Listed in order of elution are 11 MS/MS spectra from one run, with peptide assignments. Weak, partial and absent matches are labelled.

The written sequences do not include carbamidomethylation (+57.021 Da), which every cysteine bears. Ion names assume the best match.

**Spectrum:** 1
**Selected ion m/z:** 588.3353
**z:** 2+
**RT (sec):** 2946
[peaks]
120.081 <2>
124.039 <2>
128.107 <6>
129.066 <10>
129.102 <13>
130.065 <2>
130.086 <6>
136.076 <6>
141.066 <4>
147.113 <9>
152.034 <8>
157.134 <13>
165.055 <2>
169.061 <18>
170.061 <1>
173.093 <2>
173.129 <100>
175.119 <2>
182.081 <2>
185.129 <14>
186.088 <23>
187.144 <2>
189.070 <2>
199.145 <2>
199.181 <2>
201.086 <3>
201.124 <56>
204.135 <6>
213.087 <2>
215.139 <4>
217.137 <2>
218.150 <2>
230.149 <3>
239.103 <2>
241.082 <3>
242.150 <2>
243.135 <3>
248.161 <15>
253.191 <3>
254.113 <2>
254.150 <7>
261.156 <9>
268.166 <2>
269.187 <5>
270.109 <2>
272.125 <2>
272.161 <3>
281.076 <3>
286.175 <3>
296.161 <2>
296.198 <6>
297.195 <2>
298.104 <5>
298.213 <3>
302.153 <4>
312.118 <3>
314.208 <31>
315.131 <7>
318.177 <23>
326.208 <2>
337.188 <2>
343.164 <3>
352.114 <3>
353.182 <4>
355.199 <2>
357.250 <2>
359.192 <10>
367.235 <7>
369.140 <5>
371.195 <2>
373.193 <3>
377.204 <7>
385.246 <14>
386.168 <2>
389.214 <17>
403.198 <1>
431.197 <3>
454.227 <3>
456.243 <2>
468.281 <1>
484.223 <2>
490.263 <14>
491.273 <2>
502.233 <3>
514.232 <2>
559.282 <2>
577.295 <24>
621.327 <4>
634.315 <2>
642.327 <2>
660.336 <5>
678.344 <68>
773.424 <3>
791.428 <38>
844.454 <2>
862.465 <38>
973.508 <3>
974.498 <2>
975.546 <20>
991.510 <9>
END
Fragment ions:
y1	147.113
y2	204.135
y3	261.156
y7++	296.161
y8	678.344
y9	791.428
y10	862.465
y11	975.546
b2	201.124
b3	314.208
b4	385.246
y1-H2O	129.102
y1-NH3	130.086
y8-H2O	660.336
y10-H2O	844.454
b3-H2O	296.198
b4-H2O	367.235
a2	173.129
a4	357.250
int(AG)	129.066
int(LA-CO)	157.134
int(TA)	173.093
int(LA)	185.129
int(AGG)	186.088
int(AIS-H2O)	254.150
int(AIS)	272.161
int(ILA)	298.213
int(AISS)	359.192
Sequences that fit:
  SILAISSTAAGGK (prob. 75%)
Observed mass: 1174.656 Da

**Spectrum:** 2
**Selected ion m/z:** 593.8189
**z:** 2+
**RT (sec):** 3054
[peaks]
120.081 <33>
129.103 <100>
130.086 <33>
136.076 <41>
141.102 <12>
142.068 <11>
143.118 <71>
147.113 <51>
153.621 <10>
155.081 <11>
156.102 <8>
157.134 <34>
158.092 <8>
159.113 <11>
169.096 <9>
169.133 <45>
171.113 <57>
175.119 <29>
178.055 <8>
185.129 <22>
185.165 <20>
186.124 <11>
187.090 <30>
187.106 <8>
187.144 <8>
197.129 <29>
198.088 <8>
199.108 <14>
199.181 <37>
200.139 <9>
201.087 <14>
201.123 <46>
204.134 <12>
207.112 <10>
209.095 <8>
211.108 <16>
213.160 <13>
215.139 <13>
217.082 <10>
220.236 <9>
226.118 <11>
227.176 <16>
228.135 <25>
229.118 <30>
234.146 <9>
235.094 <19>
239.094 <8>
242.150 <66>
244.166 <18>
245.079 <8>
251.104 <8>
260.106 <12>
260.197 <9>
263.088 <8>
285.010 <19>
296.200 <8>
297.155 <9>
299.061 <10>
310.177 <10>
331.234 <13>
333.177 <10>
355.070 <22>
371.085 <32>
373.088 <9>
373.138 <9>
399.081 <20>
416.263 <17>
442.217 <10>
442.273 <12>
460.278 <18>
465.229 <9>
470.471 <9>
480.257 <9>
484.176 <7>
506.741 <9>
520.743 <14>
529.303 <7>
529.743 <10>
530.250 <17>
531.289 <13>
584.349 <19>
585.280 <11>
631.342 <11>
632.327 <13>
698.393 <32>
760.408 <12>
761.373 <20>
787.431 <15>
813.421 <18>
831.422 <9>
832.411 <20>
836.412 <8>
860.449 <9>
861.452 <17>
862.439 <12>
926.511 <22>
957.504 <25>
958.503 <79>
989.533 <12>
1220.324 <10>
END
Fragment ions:
y1	147.113
y2	260.197
y3	331.234
y4	460.278
y6	632.327
y7	761.373
y8	832.411
b2	171.113
b3	242.150
y1-H2O	129.103
y1-NH3	130.086
a2	143.118
int(AEGN[+0.9840])	373.138
Sequences that fit:
  GIALAEGN[+0.9840]EALK (prob. 98%)
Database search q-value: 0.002
Observed mass: 1185.623 Da

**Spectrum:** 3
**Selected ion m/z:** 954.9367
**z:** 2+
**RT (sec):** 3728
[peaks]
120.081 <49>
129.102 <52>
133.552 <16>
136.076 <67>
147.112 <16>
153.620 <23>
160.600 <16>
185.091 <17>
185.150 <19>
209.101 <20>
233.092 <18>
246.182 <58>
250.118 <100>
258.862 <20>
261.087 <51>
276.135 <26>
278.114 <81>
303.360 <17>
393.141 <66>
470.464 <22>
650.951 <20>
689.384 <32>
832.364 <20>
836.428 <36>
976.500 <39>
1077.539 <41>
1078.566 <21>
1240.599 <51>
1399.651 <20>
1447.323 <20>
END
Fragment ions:
y1	147.112
y2	246.182
y6	689.384
y9	976.500
y10	1077.539
y11	1240.599
b2	278.114
b3	393.141
y1-H2O	129.102
b2-NH3	261.087
a2	250.118
int(FQ)	276.135
imm. F	120.081
imm. Y	136.076
Sequences that fit:
  NYDFQYTTDAAKEDVK selected as M+1 (prob. 99%)
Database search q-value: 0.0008
Observed mass: 1907.859 Da (M+1 peak)

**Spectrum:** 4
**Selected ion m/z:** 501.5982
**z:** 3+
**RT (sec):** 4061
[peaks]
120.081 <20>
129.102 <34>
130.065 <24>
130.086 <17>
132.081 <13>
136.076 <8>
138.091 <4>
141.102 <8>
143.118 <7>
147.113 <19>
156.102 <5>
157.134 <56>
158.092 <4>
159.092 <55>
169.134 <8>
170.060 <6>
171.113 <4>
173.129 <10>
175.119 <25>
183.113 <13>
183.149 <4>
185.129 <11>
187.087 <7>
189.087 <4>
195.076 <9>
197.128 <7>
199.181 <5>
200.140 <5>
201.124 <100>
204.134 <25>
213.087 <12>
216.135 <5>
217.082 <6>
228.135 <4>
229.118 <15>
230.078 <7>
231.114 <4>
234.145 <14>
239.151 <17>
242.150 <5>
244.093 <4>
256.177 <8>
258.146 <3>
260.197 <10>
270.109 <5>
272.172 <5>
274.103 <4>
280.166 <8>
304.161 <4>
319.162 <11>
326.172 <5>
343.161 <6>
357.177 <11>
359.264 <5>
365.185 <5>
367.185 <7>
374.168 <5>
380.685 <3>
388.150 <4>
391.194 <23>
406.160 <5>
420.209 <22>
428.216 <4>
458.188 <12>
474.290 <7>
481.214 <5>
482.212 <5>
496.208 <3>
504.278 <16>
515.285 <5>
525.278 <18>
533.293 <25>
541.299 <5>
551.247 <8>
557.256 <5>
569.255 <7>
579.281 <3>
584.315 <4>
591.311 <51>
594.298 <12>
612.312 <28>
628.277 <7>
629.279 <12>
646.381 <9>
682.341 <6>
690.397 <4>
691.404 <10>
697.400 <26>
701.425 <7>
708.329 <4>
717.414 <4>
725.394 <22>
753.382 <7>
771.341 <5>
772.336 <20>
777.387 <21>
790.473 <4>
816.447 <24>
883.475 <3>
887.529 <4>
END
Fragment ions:
y1	175.119
y2	304.161
y3	391.194
y4	504.278
y5	591.311
y6	777.387
b2	256.177
b5	525.278
b6	612.312
b7	725.394
y1-NH3	158.092
y3-NH3	374.168
y6-NH3++	380.685
b2-NH3	239.151
b2-NH3++	120.081
b6-H2O	594.298
a6	584.315
a7	697.400
int(PGD)	270.109
imm. W	159.092
Sequences that fit:
  VRPGDSLWSISER selected as M+1 (prob. 99%)
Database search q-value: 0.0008
Observed mass: 1501.773 Da (M+1 peak)

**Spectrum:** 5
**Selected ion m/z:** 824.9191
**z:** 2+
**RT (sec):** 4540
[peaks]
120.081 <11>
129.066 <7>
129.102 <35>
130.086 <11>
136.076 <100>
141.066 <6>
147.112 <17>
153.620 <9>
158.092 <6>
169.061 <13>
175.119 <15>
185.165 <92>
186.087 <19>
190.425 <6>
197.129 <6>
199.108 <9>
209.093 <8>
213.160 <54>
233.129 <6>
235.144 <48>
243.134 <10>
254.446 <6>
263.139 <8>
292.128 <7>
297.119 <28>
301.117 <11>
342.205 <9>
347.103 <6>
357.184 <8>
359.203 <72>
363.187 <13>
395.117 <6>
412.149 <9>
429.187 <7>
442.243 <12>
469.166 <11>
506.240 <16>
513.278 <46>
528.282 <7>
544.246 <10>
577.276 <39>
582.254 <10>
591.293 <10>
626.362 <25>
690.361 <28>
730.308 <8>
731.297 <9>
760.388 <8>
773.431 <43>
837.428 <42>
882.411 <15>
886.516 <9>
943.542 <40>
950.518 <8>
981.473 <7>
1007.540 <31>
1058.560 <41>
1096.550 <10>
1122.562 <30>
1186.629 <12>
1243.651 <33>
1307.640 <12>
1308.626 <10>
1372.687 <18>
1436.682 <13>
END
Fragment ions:
y1	175.119
y3	359.203
y4	506.240
y5	577.276
y6	690.361
y7	837.428
y8	950.518
y9	1007.540
y10	1122.562
y12	1307.640
y13	1436.682
b2	213.160
b3	342.205
y1-NH3	158.092
y4-CH4SO	442.243
y5-CH4SO	513.278
y6-CH4SO	626.362
y7-CH4SO	773.431
y8-CH4SO	886.516
y9-CH4SO	943.542
y10-CH4SO	1058.560
y11-CH4SO	1186.629
y12-CH4SO	1243.651
y13-CH4SO	1372.687
a2	185.165
int(GQN[+0.9840])	301.117
imm. F	120.081
Sequences that fit:
  VIEGQN[+0.9840]GLFIAM[+15.9949]PSR (prob. 99%)
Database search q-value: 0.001
Observed mass: 1647.824 Da

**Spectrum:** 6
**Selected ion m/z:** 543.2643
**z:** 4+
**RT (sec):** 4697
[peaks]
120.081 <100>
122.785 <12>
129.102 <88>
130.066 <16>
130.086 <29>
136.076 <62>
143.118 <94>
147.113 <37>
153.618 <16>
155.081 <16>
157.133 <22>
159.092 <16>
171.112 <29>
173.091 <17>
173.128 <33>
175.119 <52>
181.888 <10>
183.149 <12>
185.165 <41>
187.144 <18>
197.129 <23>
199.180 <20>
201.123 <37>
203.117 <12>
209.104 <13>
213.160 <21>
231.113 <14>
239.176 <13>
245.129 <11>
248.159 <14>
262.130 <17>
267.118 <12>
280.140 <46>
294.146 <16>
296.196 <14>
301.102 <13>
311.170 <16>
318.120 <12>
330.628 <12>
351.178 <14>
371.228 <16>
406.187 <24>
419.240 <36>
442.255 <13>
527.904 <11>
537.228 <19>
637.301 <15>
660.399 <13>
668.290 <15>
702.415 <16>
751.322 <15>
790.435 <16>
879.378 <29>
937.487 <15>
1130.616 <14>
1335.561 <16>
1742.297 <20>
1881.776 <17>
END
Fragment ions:
y1	175.119
y3	406.187
y4	537.228
y6	751.322
y7	879.378
y11	1335.561
b2	171.112
y2-NH3	318.120
a2	143.118
int(AAH)	280.140
int(AAHA)	351.178
imm. F	120.081
Sequences that fit:
  AVAAHALSIFGDHQDVMACR selected as M+1 (prob. 90%)
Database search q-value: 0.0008
Observed mass: 2169.028 Da (M+1 peak)

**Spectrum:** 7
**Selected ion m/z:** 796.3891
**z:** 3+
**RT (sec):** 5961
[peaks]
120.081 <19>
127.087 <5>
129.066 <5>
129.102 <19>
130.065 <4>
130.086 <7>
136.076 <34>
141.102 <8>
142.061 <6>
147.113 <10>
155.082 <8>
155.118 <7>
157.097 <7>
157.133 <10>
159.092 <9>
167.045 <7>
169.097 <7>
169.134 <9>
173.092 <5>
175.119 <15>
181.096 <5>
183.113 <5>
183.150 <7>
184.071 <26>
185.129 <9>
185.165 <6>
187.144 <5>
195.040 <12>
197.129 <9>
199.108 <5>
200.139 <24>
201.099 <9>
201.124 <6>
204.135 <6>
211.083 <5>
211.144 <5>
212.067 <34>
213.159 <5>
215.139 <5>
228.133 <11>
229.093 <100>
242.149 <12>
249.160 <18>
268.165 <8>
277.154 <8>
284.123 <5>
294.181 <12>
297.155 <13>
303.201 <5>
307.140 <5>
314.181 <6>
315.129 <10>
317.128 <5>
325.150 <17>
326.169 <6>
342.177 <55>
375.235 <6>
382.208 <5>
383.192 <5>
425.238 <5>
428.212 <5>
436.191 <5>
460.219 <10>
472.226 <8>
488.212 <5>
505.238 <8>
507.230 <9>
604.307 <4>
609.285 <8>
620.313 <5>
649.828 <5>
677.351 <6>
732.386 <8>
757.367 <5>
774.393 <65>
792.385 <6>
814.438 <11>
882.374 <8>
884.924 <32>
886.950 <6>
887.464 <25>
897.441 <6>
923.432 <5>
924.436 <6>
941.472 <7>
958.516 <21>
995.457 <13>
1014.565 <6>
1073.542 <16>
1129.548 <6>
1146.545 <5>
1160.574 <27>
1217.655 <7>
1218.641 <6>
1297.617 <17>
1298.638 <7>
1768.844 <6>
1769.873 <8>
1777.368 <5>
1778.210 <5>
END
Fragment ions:
y1	175.119
y3	436.191
y4	507.230
y5	620.313
y6	677.351
y7	774.393
y8	887.464
y9	958.516
y10	1073.542
y11	1160.574
y12	1297.617
y16	1768.844
y16++	884.924
y17++	941.472
b2	229.093
b3	342.177
b4	505.238
y7-NH3	757.367
b2-H2O	211.083
b2-NH3	212.067
b3-NH3	325.150
b4-NH3	488.212
a2	201.099
a3	314.181
int(PG-CO)	127.087
int(PG)	155.082
int(AL-CO)	157.133
int(AT)	173.092
int(PT-H2O)	181.096
int(IP-CO)	183.150
int(AL)	185.129
int(TL-CO)	187.144
int(TL-H2O)	197.129
int(PT)	199.108
int(NI-CO)	200.139
int(IP)	211.144
int(TL)	215.139
int(NI)	228.133
int(GLA)	242.149
int(IY-CO)	249.160
int(LPG)	268.165
int(IY)	277.154
int(PTLCH)	609.285
imm. Y	136.076
Sequences that fit:
  NNIYIPTLCHSDALPGLATCR selected as M+1 (prob. 99%)
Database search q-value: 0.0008
Observed mass: 2386.145 Da (M+1 peak)

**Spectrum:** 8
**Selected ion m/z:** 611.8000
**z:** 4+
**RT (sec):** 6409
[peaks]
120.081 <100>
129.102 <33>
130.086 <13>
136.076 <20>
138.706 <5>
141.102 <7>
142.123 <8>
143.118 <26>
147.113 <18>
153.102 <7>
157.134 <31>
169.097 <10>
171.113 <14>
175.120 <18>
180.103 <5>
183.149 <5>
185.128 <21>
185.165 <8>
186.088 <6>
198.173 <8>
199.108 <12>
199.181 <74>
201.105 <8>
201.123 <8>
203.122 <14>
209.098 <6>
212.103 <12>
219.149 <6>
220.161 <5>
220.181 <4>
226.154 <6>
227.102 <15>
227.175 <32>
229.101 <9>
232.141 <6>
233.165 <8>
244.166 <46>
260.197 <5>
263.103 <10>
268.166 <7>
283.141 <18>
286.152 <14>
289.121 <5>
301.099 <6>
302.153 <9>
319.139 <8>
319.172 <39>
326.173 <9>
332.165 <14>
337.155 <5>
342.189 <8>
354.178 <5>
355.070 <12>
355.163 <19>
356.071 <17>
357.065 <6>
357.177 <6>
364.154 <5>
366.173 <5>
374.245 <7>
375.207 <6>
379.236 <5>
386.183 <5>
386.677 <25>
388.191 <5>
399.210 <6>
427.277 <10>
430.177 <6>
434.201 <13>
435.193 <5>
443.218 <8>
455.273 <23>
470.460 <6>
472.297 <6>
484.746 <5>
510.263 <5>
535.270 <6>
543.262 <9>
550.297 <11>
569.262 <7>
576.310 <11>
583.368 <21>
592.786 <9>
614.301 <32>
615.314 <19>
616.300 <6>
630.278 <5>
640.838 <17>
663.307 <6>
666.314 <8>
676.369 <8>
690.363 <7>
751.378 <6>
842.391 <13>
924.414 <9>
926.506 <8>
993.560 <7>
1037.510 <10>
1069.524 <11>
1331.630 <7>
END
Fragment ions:
y1	147.113
y2	244.166
y3	375.207
y8++	484.746
y9	1069.524
y9++	535.270
y9+++	357.177
y10++	592.786
y11	1331.630
y11++	666.314
y13++	751.378
b2	185.128
b3	332.165
b5	543.262
b6	614.301
b8	842.391
y1-H2O	129.102
y1-NH3	130.086
y2-H2O	226.154
b3-CH4SO	268.166
b6-CH4SO	550.297
a2	157.134
int(PNA)	283.141
int(MVA)	302.153
int(FDT)	364.154
int(APMV)	399.210
int(M[+15.9949]PNA)	430.177
imm. F	120.081
Sequences that fit:
  AIM[+15.9949]PNAPMVAVFDTAFHHTMPK selected as M+2 (prob. 99%)
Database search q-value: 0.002
Observed mass: 2443.171 Da (M+2 peak)

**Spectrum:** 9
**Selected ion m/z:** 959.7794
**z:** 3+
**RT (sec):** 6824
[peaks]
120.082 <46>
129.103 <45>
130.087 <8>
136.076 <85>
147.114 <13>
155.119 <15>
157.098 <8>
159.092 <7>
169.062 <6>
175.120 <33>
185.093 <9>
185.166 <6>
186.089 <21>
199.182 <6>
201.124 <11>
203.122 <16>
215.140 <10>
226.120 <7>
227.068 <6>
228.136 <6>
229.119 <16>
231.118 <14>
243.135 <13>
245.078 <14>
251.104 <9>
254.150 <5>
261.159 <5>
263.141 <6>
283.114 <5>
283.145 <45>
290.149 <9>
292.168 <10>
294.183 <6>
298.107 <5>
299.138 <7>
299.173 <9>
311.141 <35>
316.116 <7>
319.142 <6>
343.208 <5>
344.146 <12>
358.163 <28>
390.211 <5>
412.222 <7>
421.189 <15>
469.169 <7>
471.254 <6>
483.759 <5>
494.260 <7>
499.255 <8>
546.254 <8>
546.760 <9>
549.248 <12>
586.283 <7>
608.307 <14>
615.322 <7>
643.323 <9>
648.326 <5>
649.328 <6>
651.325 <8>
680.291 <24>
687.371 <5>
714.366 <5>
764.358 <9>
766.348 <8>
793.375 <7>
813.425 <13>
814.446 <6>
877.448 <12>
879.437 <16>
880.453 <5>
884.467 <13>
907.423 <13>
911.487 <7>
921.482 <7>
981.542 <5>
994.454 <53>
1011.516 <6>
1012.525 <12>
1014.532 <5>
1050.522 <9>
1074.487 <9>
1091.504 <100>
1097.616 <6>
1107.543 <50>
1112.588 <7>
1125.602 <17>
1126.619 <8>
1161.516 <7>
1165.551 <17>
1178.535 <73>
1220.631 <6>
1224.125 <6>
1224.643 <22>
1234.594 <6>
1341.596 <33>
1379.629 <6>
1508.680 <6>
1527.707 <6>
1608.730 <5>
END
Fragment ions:
y1	175.120
y2	290.149
y3	421.189
y4	549.248
y5	680.291
y6	793.375
y7	907.423
y9	1091.504
y9++	546.254
y10	1178.535
y11	1341.596
b2	231.118
b5	651.325
b6	766.348
b7	879.437
b8	994.454
b9	1107.543
b10	1220.631
y9-NH3	1074.487
y10-NH3	1161.516
a2	203.122
int(SP-CO)	157.098
int(SP)	185.093
int(DI-CO)	201.124
int(IE-CO)	215.140
int(ED-H2O)	227.068
int(NL)	228.136
int(DI)	229.119
int(IE)	243.135
int(ED)	245.078
int(YS)	251.104
int(YK)	292.168
int(EDA-H2O)	298.107
int(PSN)	299.138
int(EDA)	316.116
int(DID)	344.146
int(EDI)	358.163
int(PSNL)	412.222
imm. Y	136.076
y9++ M+1	546.760
Sequences that fit:
  VMYKEDIDIIEDAYSPSNLMQMDR selected as M+1 (prob. 99%)
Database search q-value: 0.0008
Observed mass: 2876.316 Da (M+1 peak)

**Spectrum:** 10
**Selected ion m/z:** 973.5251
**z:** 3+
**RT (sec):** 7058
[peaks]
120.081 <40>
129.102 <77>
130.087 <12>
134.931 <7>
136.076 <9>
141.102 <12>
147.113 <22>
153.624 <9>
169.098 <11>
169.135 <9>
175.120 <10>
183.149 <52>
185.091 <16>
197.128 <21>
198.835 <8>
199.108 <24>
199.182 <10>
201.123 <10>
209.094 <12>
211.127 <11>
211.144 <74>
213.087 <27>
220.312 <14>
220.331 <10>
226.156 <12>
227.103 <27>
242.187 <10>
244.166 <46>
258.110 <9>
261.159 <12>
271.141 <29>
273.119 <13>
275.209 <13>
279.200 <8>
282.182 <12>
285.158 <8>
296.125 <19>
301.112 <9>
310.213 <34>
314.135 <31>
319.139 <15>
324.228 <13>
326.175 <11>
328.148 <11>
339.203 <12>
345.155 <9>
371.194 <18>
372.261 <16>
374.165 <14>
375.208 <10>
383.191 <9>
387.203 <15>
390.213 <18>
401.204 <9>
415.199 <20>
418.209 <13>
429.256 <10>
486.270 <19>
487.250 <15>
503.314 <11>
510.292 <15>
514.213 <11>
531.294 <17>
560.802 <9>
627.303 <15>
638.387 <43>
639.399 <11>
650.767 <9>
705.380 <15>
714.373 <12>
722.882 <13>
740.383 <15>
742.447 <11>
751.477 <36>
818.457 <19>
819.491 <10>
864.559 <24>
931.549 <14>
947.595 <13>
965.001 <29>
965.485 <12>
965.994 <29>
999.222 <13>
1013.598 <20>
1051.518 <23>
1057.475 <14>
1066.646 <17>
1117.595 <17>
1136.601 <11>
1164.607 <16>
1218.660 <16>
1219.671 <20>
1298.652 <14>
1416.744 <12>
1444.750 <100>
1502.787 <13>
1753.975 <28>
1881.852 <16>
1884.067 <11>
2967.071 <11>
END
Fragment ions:
y1	147.113
y2	275.209
y4	503.314
y6	705.380
y7	818.457
y8	931.549
y11	1218.660
y13	1444.750
y13++	722.882
y16	1753.975
b3	271.141
b4	418.209
b5	531.294
b10	1051.518
b11	1164.607
y1-NH3	130.087
y13-NH3++	714.373
a2	129.102
a4	390.213
int(SGQ)	273.119
int(PLV)	310.213
int(GNF)	319.139
int(IPL)	324.228
int(QIP)	339.203
int(TSGQ)	374.165
int(TGEL)	401.204
int(PETGE)	514.213
int(PETGEL)	627.303
imm. F	120.081
y11 M+1	1219.671
Sequences that fit:
  VGNFLFTSGQIPLVPETGELISDDIKK selected as M+1 (prob. 99%)
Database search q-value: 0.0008
Observed mass: 2917.553 Da (M+1 peak)

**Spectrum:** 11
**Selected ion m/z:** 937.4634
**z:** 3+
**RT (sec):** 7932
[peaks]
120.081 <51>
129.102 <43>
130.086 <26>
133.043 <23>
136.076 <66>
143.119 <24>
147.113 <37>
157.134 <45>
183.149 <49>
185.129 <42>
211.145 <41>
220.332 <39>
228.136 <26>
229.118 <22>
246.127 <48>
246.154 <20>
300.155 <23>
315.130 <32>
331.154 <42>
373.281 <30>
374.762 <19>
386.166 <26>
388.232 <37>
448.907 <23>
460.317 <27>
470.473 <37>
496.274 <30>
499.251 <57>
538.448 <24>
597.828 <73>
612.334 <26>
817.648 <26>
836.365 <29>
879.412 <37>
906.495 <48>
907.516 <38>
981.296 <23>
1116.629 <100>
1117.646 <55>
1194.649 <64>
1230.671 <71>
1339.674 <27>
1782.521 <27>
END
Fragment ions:
y1	147.113
y3	373.281
y4	460.317
y8	906.495
y10	1116.629
y11	1230.671
b2	185.129
b3	300.155
b5	499.251
b6	612.334
y1-H2O	129.102
y1-NH3	130.086
a2	157.134
int(DQA)	315.130
imm. C(cam)	133.043
imm. Y	136.076
Sequences that fit:
  ALDQALSNSEYNCINPLSVMESLIK selected as M+1 (prob. 85%)
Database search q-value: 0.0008
Observed mass: 2809.368 Da (M+1 peak)

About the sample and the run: A chain-elongating enrichment culture dominated by Clostridium kluyveri was grown in batch bioreactors with ethanol as the only substrate (or with added acetate or butyrate) to test whether the catabolic stoichiometry shifts, for example to direct ethanol-to-hexanoate conversion. Whole-cell shotgun proteomics compared biomass from the inoculum with samples taken at the start of later metabolic phases of the ethanol-only batch, each injected in technical replicate. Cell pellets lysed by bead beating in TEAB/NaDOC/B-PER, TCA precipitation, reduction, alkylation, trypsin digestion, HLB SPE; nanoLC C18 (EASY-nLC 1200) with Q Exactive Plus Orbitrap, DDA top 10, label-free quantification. Sample conditions: organism: Clostridium kluyveri-dominated enrichment culture; material: cell pellet; medium: mineral medium. The digest was prepared with trypsin. Note that fragmentation was by HCD.